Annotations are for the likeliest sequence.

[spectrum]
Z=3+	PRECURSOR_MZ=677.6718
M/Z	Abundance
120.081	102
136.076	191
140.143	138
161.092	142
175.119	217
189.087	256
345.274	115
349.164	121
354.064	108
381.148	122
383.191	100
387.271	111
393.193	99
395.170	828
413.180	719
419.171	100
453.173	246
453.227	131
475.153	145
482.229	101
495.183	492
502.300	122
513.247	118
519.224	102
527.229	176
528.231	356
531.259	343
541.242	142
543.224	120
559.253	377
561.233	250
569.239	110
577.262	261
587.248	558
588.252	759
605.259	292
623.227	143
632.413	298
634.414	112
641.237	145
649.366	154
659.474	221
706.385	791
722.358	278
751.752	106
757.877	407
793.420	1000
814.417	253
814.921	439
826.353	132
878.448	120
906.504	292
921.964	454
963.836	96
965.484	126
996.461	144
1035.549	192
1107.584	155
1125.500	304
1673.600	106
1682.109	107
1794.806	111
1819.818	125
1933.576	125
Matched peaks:
ion	m/z
y1 +R	175.119
y3 +VI	387.271
y4 +D	502.300
y5 +F	649.366
y6 +G	706.385
y7 +S	793.420
y8 +L	906.504
y9 +E	1035.549
y13++	722.358
y14++ +A	757.877
y15++ +I	814.417
y16++ +Q	878.448
y17++ +S	921.964
y18++ +S	965.484
b2 +TS	189.087
b8	826.353
b10 +VA	996.461
b11 +E	1125.500
a2	161.092
F immonium	120.081
y15++ isotope	814.921
Rank 1: TSSQIASEVAELSGFDVIR with a sodium ion in place of a proton (+21.982 Da) (unlocalised)
Match probability: 0.90
From protein: Uncharacterized protein (MP65, G8BJX3)
Protein positions: 136-154
Observed mass: 2029.994 Da

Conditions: The sample was obtained from Lodderomyces parapsilosis CDC317. Experimental condition: strain: CDC 317 (ATCC MYA-4646); material: biofilm-derived extracellular vesicles; medium: RPMI 1640; time: 48 h biofilm; setting: biofilm in roller bottles, 37 °C. Protein digestion was performed with trypsin. For these measurements the instrument was Q Exactive.